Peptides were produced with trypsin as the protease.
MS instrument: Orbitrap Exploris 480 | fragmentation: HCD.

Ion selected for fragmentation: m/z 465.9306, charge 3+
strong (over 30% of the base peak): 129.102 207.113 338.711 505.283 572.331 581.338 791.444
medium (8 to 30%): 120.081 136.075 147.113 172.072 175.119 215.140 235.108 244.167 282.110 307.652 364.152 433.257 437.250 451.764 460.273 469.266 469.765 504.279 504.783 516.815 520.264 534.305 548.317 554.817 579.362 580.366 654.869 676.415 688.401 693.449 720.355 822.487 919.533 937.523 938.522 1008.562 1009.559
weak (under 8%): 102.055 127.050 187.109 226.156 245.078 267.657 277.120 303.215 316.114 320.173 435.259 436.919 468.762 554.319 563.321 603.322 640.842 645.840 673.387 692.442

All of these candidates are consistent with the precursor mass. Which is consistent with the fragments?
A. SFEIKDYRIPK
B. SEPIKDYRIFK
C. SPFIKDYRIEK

Candidate A, SFEIKDYRIPK. b and y ions that find a matching peak: 14 for A, 2 for B and 3 for C.

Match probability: 0.90
Annotated peaks: 147.113 y1; 244.167 y2; 676.415 y5; 338.711 y5^2; 791.444 y6; 919.533 y7; 460.273 y7^2; 516.815 y8^2; 581.338 y9^2; 654.869 y10^2; 436.919 y10^3; 235.108 b2; 364.152 b3; 720.355 b6; 520.264 b8^2; 129.102 y1-H2O; 226.156 y2-H2O; 451.764 y7-NH3^2; 572.331 y9-H2O^2; 207.113 a2; 277.120 internal-FE; 320.173 internal-YR; 433.257 internal-YRI; 102.055 immonium E; 120.081 immonium F; 136.075 immonium Y; 437.250 y10^3 isotope